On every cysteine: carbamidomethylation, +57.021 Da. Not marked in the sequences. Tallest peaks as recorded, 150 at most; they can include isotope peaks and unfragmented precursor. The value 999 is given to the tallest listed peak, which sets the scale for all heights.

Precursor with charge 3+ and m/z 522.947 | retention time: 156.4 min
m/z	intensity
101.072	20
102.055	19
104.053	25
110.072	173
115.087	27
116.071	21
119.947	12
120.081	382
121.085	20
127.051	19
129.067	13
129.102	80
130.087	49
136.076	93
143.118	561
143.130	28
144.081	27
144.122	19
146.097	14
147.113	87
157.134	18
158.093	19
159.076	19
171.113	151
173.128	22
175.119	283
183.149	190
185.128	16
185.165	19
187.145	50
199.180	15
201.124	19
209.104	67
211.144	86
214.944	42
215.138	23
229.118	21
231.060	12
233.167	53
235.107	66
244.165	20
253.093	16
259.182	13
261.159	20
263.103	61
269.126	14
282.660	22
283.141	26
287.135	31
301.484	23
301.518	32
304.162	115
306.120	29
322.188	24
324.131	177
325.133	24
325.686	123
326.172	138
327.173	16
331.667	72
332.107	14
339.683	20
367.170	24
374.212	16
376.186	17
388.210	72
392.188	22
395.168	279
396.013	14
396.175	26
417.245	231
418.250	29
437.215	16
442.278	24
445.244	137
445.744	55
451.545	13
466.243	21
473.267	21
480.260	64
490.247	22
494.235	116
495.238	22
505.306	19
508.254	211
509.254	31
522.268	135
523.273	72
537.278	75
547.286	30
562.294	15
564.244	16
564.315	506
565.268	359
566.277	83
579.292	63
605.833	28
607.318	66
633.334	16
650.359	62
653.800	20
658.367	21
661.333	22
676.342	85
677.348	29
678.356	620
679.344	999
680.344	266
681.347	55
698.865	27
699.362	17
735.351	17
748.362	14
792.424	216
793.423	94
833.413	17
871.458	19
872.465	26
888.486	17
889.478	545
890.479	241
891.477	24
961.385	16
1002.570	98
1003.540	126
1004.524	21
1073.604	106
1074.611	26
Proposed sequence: AVADHALPLDFLER
Assignment confidence: confident
PTMs: none
Molecular formula: C71H111N19O21
Monoisotopic mass: 1565.8202 Da
Matched intensity: 78%
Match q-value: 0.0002
Protein's organism: Gallus gallus
Order not fixed by the main ion series: A1-V2, A3-D4
Identified fragments: y5 (679.344); b7 (678.356); a2 (143.118); y7 (889.478); y4 (564.315); imm(F) (120.081); b6 (565.268); y1 (175.119); int. ADHA (395.168); y5 13C (680.344); y7 13C (890.479); y3 (417.245); y6 (792.424); int. LP-CO (183.149); int. ADH (324.131); imm(H) (110.072); b2 (171.113); int. PLD (326.172); y7 2+ (445.244); b5 (494.235); y2 (304.162); y9 (1073.604); y8 (1002.570); y6 13C (793.423); int. LP (211.144); b6 13C (566.277); a6 (537.278); b8 2+ (388.210); int. HA (209.104); int. DF-CO (235.107); a7 (650.359); int. DF (263.103); y7 2+ 13C (445.744); y5 13C2 (681.347); int. FL-CO (233.167); y2-NH3 (287.135); y4-NH3 (547.286); y3 13C (418.250); y10 2+ (605.833); y12 2+ (698.865); b6 2+ (283.141); int. ADHA 13C (396.175); y9 13C (1074.611); y7 13C2 (891.477); int. HAL (322.188); int. ADH 13C (325.133); b5 13C (495.238); y4 2+ (282.660); y5-H2O (661.333); a5 (466.243); int. LD (229.118); b7 2+ (339.683); imm(F) 13C (121.085); int. FL (261.159); imm(E) (102.055); y7-H2O (871.458); a2 13C (144.122); int. LD-CO (201.124); y1-NH3 (158.093); int. AL-CO (157.134); int. LDF (376.186); b9 (888.486); y12 2+ 13C (699.362); int. AL (185.128); int. DHAL (437.215); int. PLD 13C (327.173); int. DH (253.093)

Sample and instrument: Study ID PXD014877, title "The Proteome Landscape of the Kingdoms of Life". Sample details: organism: Gallus gallus; fraction: high-pH fraction 7. Enzyme: trypsin. How were the spectra acquired? On Q Exactive, using HCD.